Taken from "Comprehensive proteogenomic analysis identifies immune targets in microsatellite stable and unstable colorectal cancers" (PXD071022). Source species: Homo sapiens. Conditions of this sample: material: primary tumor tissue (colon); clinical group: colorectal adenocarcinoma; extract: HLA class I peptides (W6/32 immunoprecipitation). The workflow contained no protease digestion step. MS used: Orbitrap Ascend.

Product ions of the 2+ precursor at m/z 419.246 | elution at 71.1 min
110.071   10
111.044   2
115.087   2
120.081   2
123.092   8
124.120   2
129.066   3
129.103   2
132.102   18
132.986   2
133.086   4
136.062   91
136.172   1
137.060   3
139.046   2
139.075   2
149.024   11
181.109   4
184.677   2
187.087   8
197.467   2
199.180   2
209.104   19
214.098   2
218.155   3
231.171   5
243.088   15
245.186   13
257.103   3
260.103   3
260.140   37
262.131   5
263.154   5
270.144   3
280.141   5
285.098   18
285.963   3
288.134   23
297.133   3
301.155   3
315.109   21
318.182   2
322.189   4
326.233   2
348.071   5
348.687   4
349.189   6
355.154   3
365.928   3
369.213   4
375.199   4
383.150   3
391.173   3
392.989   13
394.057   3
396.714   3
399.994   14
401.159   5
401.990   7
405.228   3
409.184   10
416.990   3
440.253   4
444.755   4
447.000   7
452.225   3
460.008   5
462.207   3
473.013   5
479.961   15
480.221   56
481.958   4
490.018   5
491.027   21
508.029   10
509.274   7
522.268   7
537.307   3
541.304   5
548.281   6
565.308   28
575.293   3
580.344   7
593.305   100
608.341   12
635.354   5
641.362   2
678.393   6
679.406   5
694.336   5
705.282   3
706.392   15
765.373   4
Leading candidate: HAAEALLL
Estimated confidence: 99%
Alternatives: none
Calculated monoisotopic mass: 836.4756 Da | Explained intensity: 36% | Cleavages seen: 6 of 7 | From protein: Dual adapter for phosphotyrosine and 3-phosphotyrosine and 3-phosphoinositide (DAPP1, Q9UN19) | Residues: 43-50 | Order not fixed by the main ion series: H1-A2
Assignments: imm H 110.071, y1 132.102, a2 181.109, b2 209.104, y2 245.186, b3-H2O 262.131, b3 280.141, b4-H2O 391.173, b4 409.184, a5 452.225, b5-H2O 462.207, b5 480.221, a6 565.308, b6-H2O 575.293, b6 593.305, a7 678.393, b7 706.392